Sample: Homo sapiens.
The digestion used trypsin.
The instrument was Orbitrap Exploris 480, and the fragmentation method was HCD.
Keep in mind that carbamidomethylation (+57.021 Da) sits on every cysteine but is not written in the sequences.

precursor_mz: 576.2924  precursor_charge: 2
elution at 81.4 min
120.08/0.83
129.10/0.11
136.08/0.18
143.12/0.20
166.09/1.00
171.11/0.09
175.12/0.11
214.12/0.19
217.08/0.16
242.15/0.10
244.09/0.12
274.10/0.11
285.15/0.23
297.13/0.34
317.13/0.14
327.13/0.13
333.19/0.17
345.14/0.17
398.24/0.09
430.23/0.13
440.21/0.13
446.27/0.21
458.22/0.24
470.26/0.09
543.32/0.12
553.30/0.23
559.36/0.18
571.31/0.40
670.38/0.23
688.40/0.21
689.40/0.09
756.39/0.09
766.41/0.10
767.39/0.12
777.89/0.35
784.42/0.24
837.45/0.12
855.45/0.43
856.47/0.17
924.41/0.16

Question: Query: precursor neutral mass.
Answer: 1150.570 Da, which is the difference m/z − 1.00728 multiplied by 2.

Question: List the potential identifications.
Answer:
1. TDGALLVNAMF	0.99

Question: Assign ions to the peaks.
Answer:
  120.08 immonium F
  166.09 y1
  214.12 internal VN
  217.08 b2
  242.15 internal GAL
  244.09 internal DGA
  274.10 b3
  285.15 internal VNA
  297.13 y2
  317.13 internal NAM
  327.13 b4-H2O
  345.14 b4
  398.24 internal LVNA
  440.21 b5-H2O
  458.22 b5
  543.32 a6
  553.30 b6-H2O
  571.31 b6
  670.38 b7
  766.41 b8-H2O
  767.39 b8-NH3
  784.42 b8
  837.45 b9-H2O
  855.45 b9

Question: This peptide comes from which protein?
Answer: Serpin H1 (SERPINH1, P50454), residues 195 to 205.

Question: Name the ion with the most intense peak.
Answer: Ion: y1. m/z: 166.09. Corresponds to the last residue (F), charge 1+.